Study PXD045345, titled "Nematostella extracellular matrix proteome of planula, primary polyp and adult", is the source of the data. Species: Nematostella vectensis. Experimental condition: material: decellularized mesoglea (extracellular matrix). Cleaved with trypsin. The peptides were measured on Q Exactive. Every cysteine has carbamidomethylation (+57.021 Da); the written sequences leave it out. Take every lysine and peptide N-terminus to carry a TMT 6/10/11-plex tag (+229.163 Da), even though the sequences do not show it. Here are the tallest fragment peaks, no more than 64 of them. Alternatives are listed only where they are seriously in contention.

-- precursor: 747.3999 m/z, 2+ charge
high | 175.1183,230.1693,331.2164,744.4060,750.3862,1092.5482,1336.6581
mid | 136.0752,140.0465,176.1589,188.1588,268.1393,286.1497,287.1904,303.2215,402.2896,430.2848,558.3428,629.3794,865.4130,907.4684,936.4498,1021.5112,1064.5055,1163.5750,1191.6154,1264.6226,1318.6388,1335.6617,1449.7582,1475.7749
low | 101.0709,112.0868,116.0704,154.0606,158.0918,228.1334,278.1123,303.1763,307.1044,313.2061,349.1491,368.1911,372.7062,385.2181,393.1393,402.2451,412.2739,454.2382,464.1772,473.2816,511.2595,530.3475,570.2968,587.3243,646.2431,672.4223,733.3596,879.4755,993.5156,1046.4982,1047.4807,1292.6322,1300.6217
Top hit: TVQADYNAVQR, probability 0.99
Formula: C61[13C]4H105N18[15N]O21 | Monoisotopic mass: 1492.7837 Da | Mass error: +1.0 ppm | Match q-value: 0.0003 | Organism: Nematostella vectensis | Measured neutral mass: 1492.785 Da | Stretches of unproven order: none
Peak identities:
  175.1183 y1
  303.1763 y2
  402.2451 y3
  473.2816 y4
  587.3243 y5
  750.3862 y6
  865.4130 y7
  936.4498 y8
  1064.5055 y9
  1163.5750 y10
  331.2164 b1
  430.2848 b2
  558.3428 b3
  629.3794 b4
  744.4060 b5
  907.4684 b6
  1021.5112 b7
  1092.5482 b8
  1191.6154 b9
  158.0918 y1-NH3
  286.1497 y2-NH3
  385.2181 y3-NH3
  570.2968 y5-NH3
  733.3596 y6-NH3
  1046.4982 y9-H2O
  1047.4807 y9-NH3
  412.2739 b2-H2O
  303.2215 a1
  402.2896 a2
  530.3475 a3
  879.4755 a6
  993.5156 a7
  228.1334 internal-VQ
  278.1123 internal-YN
  349.1491 internal-YNA
  393.1393 internal-DYN
  464.1772 internal-ADYN
  101.0709 imm Q
  112.0868 imm R-NH3
  136.0752 imm Y
  230.1693 intact tag